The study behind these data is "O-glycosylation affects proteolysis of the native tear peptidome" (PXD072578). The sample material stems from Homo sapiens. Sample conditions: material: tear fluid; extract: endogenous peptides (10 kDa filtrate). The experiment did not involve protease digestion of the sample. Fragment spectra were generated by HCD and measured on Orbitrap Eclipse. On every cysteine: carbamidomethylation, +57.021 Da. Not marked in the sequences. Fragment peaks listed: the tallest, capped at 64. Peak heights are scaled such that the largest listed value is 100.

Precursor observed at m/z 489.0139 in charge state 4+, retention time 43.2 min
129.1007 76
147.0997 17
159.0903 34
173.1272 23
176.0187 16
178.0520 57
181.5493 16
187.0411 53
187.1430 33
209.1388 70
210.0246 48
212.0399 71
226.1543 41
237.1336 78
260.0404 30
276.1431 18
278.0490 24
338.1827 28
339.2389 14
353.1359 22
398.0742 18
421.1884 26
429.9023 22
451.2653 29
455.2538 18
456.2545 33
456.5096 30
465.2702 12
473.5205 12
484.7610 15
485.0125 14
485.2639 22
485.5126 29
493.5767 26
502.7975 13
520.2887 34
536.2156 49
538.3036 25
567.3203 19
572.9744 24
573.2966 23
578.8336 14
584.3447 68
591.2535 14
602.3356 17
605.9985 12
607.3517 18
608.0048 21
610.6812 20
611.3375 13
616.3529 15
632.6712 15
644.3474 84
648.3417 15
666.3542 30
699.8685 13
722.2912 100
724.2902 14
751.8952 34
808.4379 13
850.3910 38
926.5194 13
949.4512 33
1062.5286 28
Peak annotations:
  421.1884 y3 +RDM
  536.2156 y4 +D
  722.2912 y5 +W
  850.3910 y6 +K
  949.4512 y7 +V
  1062.5286 y8 +I
  644.3474 y10^2 +PK
  429.9023 y10^3
  751.8952 y12^2 +SQ
  808.4379 y13^2 +L
  572.9744 y14^3 +T
  605.9985 y15^3 +V
  237.1336 b2 +HV
  338.1827 b3 +T
  451.2653 b4 +L
  538.3036 b5 +S
  666.3542 b6 +Q
  502.7975 b9^2 +PKI
  353.1359 y5-NH3^2
  699.8685 y11-NH3^2
  520.2887 b5-H2O
  648.3417 b6-H2O
  209.1388 a2
  484.7610 precursor-NH3^4
  226.1543 int. PK
  339.2389 int. PKI
  159.0903 imm(W)
  485.0125 precursor-NH3^4 13C
  485.2639 precursor-NH3^4 13C2
  485.5126 precursor-NH3^4 13C3
Top candidate: HVTLSQPKIVKWDRDM
Reliability: 99%
Modifications: none
Molecular formula: C87H141N25O24S
Monoisotopic mass: 1952.0302 Da
Error: -1.9 ppm
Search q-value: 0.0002
Protein: Beta-2-microglobulin (B2M, P61769)
Species: Homo sapiens
Observed mass: 1952.026 Da